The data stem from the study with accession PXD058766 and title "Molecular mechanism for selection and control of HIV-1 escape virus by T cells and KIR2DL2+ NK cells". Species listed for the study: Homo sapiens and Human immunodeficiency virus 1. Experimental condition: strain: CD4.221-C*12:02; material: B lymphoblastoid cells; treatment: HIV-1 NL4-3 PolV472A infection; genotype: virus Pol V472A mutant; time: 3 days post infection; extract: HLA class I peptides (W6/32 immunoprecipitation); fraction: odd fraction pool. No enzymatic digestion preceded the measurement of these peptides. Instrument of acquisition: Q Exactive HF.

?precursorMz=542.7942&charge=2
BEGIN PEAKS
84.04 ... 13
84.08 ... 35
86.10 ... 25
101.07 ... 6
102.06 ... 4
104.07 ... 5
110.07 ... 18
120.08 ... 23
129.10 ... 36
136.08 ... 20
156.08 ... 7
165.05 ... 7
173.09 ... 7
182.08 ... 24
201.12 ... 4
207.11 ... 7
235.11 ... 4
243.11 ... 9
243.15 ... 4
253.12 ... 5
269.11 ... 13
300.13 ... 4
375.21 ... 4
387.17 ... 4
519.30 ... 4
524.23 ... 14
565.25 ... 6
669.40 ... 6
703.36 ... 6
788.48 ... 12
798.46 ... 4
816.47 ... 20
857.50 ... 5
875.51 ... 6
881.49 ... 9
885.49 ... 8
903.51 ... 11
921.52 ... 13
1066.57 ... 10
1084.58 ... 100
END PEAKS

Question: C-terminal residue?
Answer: Tyrosine, symbol Y.

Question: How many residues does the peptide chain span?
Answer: Its length is 9 residues.

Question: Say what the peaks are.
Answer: 182.08 y1 +Y, 269.11 y2 +S, 235.11 b2 +FS, 519.30 b4 +RK, 816.47 b7 +PSL, 903.51 b8 +S, 798.46 b7-H2O, 885.49 b8-H2O, 207.11 a2, 788.48 a7, 875.51 a8, 1084.58 precursor, 84.08 imm(K-NH3), 86.10 imm(L/I), 120.08 imm(F), 136.08 imm(Y)

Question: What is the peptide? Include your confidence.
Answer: FSRKPSLSY
Chance of being right: 0.99
Alternatives: none found

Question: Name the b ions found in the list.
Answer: b2, b4, b7 and b8.

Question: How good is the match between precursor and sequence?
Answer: The mass error is +2.4 ppm, as the calculated m/z is 542.7929.

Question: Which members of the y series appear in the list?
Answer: y1 and y2.

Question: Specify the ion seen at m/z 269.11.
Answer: The ion observed at m/z 269.11 is y2. It represents the last 2 residues (SY), charge 1+.